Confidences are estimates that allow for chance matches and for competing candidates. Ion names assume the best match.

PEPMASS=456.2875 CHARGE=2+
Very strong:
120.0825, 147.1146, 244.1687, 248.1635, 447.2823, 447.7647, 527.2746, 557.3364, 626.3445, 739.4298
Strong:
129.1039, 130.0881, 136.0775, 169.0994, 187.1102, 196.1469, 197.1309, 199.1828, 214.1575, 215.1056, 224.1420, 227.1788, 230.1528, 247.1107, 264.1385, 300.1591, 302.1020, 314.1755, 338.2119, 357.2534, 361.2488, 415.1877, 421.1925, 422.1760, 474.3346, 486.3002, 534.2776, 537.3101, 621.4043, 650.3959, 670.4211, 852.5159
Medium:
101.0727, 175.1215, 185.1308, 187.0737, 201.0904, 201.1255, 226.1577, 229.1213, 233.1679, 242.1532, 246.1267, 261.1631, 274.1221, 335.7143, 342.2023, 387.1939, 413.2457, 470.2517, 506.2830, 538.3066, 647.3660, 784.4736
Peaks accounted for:
147.1146	y_1
244.1687	y_2
357.2534	y_3
486.3002	y_4
557.3364	y_5
670.4211	y_6
335.7143	y_6++
242.1532	b_2
129.1039	y_1-H2O
130.0881	y_1-NH3
226.1577	y_2-H2O
224.1420	b_2-H2O
338.2119	b_3-NH3
537.3101	b_5-H2O
650.3959	b_6-H2O
101.0727	a_1
214.1575	a_2
447.2823	precursor-H2O++
314.1755	int. LAE
Top candidate: QLLAELPK (secure, 99%)
Modified residues: none
Chemical formula: C42H74N10O12
Share of listed intensity explained: 32%
Bonds covered: 6 of 7
Species: Leuconostoc gasicomitatum
Precursor neutral mass: 910.560 Da
Apparently also in the isolation window: VDADLIIVGAHSR (3+, m/z 455.93): y_1 175.1215, b_2 215.1056, y_4 470.2517, y_5 527.2746, y_6 626.3445, y_7 739.4298, y_8 852.5159

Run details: Conditions of this sample: material: bacterial cells; medium: meat simulation medium; time: exponential growth phase. Proteolysis: trypsin. Instrument: Q Exactive HF-X; fragmentation: HCD.